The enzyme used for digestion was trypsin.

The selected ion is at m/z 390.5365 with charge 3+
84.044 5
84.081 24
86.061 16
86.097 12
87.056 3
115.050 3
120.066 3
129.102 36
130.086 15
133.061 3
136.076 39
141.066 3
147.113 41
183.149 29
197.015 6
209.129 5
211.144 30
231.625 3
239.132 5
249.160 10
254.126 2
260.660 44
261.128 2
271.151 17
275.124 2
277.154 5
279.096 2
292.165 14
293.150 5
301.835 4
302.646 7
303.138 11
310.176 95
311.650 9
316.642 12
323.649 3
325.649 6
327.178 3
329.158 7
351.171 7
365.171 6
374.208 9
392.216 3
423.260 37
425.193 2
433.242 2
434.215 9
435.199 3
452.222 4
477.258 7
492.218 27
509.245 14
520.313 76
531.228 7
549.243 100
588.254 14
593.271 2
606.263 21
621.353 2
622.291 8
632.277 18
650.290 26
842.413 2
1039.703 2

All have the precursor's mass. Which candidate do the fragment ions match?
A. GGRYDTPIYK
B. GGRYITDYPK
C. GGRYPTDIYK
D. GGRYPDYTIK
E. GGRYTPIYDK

GGRYDTPIYK (A). Number of matched b and y ions: 12 for A, 4 for B, 6 for C, 5 for D and 4 for E.

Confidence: secure, 99%
Labelled peaks: 84.081 (K-NH3 immonium), 86.097 (L/I immonium), 87.056 (a2), 115.050 (b2), 129.102 (y1-H2O), 130.086 (y1-NH3), 136.076 (Y immonium), 147.113 (y1), 183.149 (int(PI-CO)), 211.144 (int(PI)), 249.160 (int(IY-CO)), 254.126 (b3-NH3), 260.660 (y4++), 271.151 (b3), 275.124 (b5++), 277.154 (int(IY)), 279.096 (int(YD)), 292.165 (y2-H2O), 293.150 (y2-NH3), 310.176 (y2), 316.642 (b6-H2O++), 325.649 (b6++), 365.171 (b7-H2O++), 374.208 (int(PIY)), 423.260 (y3), 434.215 (b4), 435.199 (int(RYD)), 492.218 (int(GRYD)), 520.313 (y4), 531.228 (b5-H2O), 549.243 (b5), 622.291 (a6), 632.277 (b6-H2O), 650.290 (b6), 842.413 (b8-H2O)